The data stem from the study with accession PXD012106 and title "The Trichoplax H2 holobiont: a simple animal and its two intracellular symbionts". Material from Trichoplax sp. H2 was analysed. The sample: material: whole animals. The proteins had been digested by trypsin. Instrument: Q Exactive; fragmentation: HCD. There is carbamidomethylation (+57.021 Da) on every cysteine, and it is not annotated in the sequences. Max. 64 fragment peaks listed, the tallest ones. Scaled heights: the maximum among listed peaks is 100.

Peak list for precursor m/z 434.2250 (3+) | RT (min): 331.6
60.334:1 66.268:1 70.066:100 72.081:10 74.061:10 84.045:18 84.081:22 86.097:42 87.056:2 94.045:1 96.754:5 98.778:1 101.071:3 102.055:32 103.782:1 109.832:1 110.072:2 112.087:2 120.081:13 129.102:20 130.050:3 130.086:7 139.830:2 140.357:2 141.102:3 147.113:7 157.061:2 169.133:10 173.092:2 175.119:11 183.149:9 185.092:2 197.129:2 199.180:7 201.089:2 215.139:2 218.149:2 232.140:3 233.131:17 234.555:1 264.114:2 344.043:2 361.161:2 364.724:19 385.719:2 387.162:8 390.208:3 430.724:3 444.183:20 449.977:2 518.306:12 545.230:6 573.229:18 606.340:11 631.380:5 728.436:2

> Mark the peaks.
y1 +K (147.11) | y1(2+) (74.06) | y5 (518.31) | y6 +L (631.38) | y7 +P (728.44) | y7(2+) (364.72) | b3 +RDD (387.16) | b4 +G (444.18) | b5 +E (573.23) | y1-H2O (129.10) | y1-NH3 (130.09) | a5 (545.23) | immonium P (70.07) | immonium E-H2O (84.05) | immonium K-NH3 (84.08) | immonium L/I (86.10) | immonium E (102.06) | immonium R-NH3 (112.09)

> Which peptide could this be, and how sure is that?
RDDGEPLGRGTK
Certainty: high

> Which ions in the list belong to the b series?
b3, b4 and b5.